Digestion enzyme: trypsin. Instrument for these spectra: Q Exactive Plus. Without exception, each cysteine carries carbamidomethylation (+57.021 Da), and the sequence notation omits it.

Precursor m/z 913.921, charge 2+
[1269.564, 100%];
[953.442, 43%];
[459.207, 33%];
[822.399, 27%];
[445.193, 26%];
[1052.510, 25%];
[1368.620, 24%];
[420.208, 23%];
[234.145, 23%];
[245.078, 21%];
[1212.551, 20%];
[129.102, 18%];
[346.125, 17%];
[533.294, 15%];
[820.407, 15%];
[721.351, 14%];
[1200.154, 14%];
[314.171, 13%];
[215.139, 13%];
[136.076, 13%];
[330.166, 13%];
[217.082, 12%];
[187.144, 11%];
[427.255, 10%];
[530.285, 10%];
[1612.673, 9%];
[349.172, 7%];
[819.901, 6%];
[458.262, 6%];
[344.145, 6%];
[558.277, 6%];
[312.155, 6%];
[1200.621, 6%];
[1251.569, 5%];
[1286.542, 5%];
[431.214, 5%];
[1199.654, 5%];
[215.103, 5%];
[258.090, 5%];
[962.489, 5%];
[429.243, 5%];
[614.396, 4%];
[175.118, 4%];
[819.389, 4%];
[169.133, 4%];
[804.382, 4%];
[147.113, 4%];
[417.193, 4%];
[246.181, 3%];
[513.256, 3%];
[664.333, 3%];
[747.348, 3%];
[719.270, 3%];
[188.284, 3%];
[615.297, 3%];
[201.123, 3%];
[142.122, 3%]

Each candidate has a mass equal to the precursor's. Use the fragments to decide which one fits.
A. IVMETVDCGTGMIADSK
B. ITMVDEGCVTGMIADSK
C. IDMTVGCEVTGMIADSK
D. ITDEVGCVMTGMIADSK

Candidate D. Matched ions (b and y): 8 for A, 10 for B, 8 for C and 18 for D.

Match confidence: almost certain, 99%
Fragment annotation: {"129.102": "y1-18", "147.113": "y1", "187.144": "a2", "215.139": "b2", "217.082": "TD internal", "234.145": "y2", "245.078": "DE internal", "312.155": "b3-18", "330.166": "b3", "344.145": "DEV internal", "346.125": "TDE internal", "349.172": "y3", "420.208": "y4", "431.214": "a4", "445.193": "TDEV internal", "459.207": "b4", "530.285": "a5", "533.294": "y5", "558.277": "b5", "615.297": "b6", "664.333": "y6", "721.351": "y7", "822.399": "y8", "953.442": "y9", "1052.510": "y10", "1212.551": "y11", "1269.564": "y12", "1368.620": "y13"}